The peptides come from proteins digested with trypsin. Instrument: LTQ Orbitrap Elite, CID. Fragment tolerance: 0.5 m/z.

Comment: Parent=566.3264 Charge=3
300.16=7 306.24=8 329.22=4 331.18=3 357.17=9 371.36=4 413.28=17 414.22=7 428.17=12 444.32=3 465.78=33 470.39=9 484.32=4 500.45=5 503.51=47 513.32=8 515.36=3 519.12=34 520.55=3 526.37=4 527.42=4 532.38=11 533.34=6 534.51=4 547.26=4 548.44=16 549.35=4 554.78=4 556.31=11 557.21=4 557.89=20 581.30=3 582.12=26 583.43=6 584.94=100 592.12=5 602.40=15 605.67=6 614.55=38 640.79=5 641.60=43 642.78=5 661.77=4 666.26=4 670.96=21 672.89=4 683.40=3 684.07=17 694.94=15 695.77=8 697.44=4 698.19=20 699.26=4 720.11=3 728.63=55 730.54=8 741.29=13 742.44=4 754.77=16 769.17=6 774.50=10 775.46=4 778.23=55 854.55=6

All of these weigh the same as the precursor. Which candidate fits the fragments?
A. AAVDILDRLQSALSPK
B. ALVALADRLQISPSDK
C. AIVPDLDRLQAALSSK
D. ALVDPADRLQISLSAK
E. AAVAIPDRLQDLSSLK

A, i.e. AAVDILDRLQSALSPK. Ion types: b and y; matched: 22 for A, 5 for B, 1 for C, 2 for D and 4 for E.

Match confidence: 99%
Marked peaks:
y13++ 728.63
y14++ 778.23
y11++ 614.55
y14+++ 519.12
y12++ 670.96
b7 698.19
y10++ 557.89
b13++ 684.07
y8-H2O++ 413.28
b10++ 548.44
y6 602.40
b8++ 428.17
b4 357.17
b5 470.39
y7 730.54
b6 583.43
b8 854.55
y9++ 500.45
b9++ 484.32
b7 isotope 699.26
y3 331.18
y5 515.36
y4 444.32